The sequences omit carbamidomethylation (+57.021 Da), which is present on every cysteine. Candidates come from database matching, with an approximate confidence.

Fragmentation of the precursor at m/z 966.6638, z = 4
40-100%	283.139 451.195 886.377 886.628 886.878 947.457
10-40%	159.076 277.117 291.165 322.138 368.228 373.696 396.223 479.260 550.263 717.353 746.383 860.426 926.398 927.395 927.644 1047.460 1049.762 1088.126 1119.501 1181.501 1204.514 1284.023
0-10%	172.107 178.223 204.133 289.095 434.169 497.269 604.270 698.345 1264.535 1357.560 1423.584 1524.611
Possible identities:
  SAYPGQITSNMFCAGYLEGGKDSCQGDSGGPVVCSGK and a sodium ion in place of a proton (+21.982 Da), position not fixed by the fragments: toss-up
Neutral mass: 3862.626 Da
Peaks accounted for: b2 159.076 | y2 204.133 | internal-PGQ 283.139 | internal-CQ 289.095 | y3 291.165 | b3 322.138 | y7 2+ 373.696 | internal-PGQI 396.223 | y4-NH3 434.169 | y4 451.195 | internal-PGQIT 497.269 | y5 550.263 | b6 604.270 | b7 717.353 | y7 746.383 | y9 860.426 | y34 4+ 886.377 | y34 4+ iso1 886.628 | y34 4+ iso2 886.878 | y19 2+ 926.398 | y10 947.457 | y30 3+ 1049.762 | y12 1119.501 | y34 3+ 1181.501 | y25 2+ 1284.023 | y26 2+ 1357.560

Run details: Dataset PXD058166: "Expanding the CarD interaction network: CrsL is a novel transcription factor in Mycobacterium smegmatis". The sample was prepared from Mycolicibacterium smegmatis. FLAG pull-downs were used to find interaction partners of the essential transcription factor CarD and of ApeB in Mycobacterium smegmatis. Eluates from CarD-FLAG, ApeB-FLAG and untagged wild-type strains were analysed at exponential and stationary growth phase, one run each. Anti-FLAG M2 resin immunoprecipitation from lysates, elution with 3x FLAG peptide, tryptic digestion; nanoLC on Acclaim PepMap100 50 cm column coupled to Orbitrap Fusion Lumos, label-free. Sample details: material: cells; genotype: CarD-FLAG; treatment: anhydrotetracycline induction; dose: 1 ng/mL anhydrotetracycline; time: stationary phase (24 h); medium: Middlebrook 7H9 with 0.2% glycerol and 0.05% Tween 80; extract: anti-FLAG immunoprecipitation eluate. Digestion was done with trypsin. Spectra were acquired by HCD fragmentation; the instrument was Orbitrap Fusion Lumos.